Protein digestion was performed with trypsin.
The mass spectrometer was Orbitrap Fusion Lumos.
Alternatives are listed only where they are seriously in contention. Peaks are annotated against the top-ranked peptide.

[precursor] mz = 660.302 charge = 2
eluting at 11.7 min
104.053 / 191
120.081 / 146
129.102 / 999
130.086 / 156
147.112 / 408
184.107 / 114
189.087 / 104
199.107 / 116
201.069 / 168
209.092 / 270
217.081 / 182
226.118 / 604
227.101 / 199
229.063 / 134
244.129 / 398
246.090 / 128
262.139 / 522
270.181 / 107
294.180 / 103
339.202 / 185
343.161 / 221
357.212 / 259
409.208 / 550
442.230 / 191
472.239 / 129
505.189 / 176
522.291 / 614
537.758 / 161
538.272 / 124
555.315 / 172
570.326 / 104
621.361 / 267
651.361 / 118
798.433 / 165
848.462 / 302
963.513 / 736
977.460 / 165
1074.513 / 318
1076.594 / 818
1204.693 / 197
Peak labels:
147.112: y1 +K
294.180: y2 +F
570.326: y4 +YL
977.460: y7 +EYD
1074.513: y8 +P
537.758: y8^2+
246.090: b2 +MN
129.102: y1-18
130.086: y1-17
229.063: b2-17
104.053: Imm-M
120.081: Imm-F
Candidate sequences:
1. MNPEYDYLFK - 0.99
Chemical formula: C62H86N12O18S
Theoretical neutral mass: 1318.5904 Da
Explained intensity: 27%
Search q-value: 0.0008